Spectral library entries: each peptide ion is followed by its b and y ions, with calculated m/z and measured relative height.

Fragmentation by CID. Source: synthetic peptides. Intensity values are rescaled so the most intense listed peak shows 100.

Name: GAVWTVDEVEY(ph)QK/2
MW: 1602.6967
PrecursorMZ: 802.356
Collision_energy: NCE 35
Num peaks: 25
275.171 3 y_2
414.214 13 b_4
438.181 2 y_6++
515.261 12 b_5
518.201 52 y_3
545.229 4 y_8++
595.753 1 y_9++
614.330 19 b_6
647.244 32 y_4
688.792 100 y_10++
729.357 17 b_7
738.326 27 y_11++
746.312 28 y_5
773.845 24 y_12++
858.399 10 b_8
875.355 7 y_6
957.468 20 b_9
990.382 76 y_7
1086.510 34 b_10
1089.450 35 y_8
1190.498 47 y_9
1329.540 8 b_11
1376.577 13 y_10
1457.599 7 b_12
1475.645 2 y_11

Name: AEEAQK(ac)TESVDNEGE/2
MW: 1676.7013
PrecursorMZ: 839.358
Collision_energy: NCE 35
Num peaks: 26
330.130 3 b_3
334.124 5 y_3
401.167 7 b_4
448.167 7 y_4
529.225 18 b_5
563.194 71 y_5
662.263 19 y_6
672.799 1 b_12++
699.331 68 b_6
737.321 38 b_13++
739.318 2 y_13++
749.295 100 y_7
765.831 5 b_14++
800.378 37 b_7
803.839 5 y_14++
878.337 39 y_8
929.421 80 b_8
979.385 69 y_9
1016.453 14 b_9
1115.521 72 b_10
1149.491 32 y_10
1230.548 10 b_11
1277.549 9 y_11
1344.591 4 b_12
1348.586 4 y_12
1473.634 8 b_13

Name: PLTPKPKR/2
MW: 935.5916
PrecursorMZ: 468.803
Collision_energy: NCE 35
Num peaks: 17
175.119 19 y_1
211.144 21 b_2
264.684 4 y_4++
269.173 2 b_5++
312.192 47 b_3
313.211 11 y_5++
363.735 77 y_6++
400.267 14 y_3
409.245 3 b_4
420.277 7 y_7++
528.362 3 y_4
537.340 3 b_5
625.414 100 y_5
634.392 3 b_6
726.462 29 y_6
762.487 24 b_7
839.546 2 y_7

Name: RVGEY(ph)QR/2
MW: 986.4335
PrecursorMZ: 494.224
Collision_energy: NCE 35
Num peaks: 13
175.119 19 y_1
256.177 56 b_2
303.178 3 y_2
313.198 12 b_3
366.639 3 y_5++
416.173 46 y_6++
442.241 58 b_4
546.207 35 y_3
675.250 6 y_4
685.271 6 b_5
732.271 100 y_5
813.329 21 b_6
831.340 22 y_6

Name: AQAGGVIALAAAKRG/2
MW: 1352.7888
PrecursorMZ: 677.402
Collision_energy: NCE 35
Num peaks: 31
200.103 3 b_2
232.140 3 y_2
271.140 4 b_3
328.162 4 b_4
360.235 6 y_3
385.183 3 b_5
431.272 17 y_4
435.780 4 y_9++
484.251 12 b_6
485.314 4 y_10++
502.310 28 y_5
513.825 4 y_11++
542.335 28 y_12++
561.835 2 b_13++
573.347 45 y_6
577.854 74 y_13++
597.336 9 b_7
639.886 18 b_14++
641.883 10 y_14++
668.373 23 b_8
686.431 35 y_7
757.468 75 y_8
781.457 7 b_9
852.494 6 b_10
870.552 100 y_9
923.531 5 b_11
969.620 11 y_10
994.568 4 b_12
1026.642 14 y_11
1083.663 23 y_12
1154.700 40 y_13

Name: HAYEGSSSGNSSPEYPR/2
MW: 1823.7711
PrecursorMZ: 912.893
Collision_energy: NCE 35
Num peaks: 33
272.172 5 y_2
372.167 10 b_3
435.235 14 y_3
495.699 1 b_10++
501.209 11 b_4
558.231 10 b_5
582.731 1 b_12++
645.263 5 b_6
661.330 69 y_5
662.792 13 y_13++
732.295 14 b_7
748.362 19 y_6
808.845 13 y_15++
819.327 18 b_8
825.837 1 b_16++
835.394 21 y_7
844.363 6 y_16++
876.348 11 b_9
949.437 4 y_8
990.391 12 b_10
1006.459 35 y_9
1077.423 12 b_11
1093.491 27 y_10
1164.455 39 b_12
1180.523 10 y_11
1267.555 22 y_12
1324.576 60 y_13
1390.551 33 b_14
1453.619 41 y_14
1553.614 24 b_15
1616.682 100 y_15
1650.667 1 b_16
1687.719 21 y_16

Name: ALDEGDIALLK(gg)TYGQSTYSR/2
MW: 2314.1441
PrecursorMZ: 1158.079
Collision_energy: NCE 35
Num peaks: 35
425.214 5 y_3
429.198 2 b_4
486.219 4 b_5
526.262 14 y_4
601.246 14 b_6
613.294 24 y_5
652.815 5 y_10++
714.330 10 b_7
741.353 14 y_6
765.899 1 y_12++
785.368 21 b_8
798.374 69 y_7
857.960 8 y_14++
898.452 35 b_9
915.473 4 y_15++
943.984 11 y_16++
945.976 2 b_17++
961.437 47 y_8
1008.505 19 y_17++
1011.536 33 b_10
1027.507 2 b_18++
1062.485 100 y_9
1066.019 16 y_18++
1122.561 2 y_19++
1253.674 27 b_11
1304.623 93 y_10
1354.721 6 b_12
1417.707 61 y_11
1517.785 20 b_13
1530.791 42 y_12
1574.806 4 b_14
1601.828 37 y_13
1702.865 9 b_15
1714.912 10 y_14
1789.897 5 b_16

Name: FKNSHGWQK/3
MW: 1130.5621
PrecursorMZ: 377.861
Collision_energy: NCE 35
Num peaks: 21
147.113 6 y_1
195.610 1 b_3++
231.129 5 y_3++
239.126 1 b_4++
259.640 4 y_4++
275.171 4 y_2
276.171 11 b_2
307.656 13 b_5++
328.169 14 y_5++
336.167 19 b_6++
371.685 100 y_6++
390.214 3 b_3
428.707 54 y_7++
461.251 12 y_3
477.246 3 b_4
492.754 14 y_8++
493.236 47 b_8++
518.272 24 y_4
614.305 1 b_5
655.331 2 y_5
857.405 1 b_7

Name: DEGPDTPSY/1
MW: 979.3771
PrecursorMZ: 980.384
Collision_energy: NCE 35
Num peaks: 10
366.166 19 y_3
399.151 2 b_4
467.214 8 y_4
514.178 2 b_5
615.226 100 b_6
679.293 21 y_6
712.278 4 b_7
736.315 55 y_7
799.310 14 b_8
865.357 2 y_8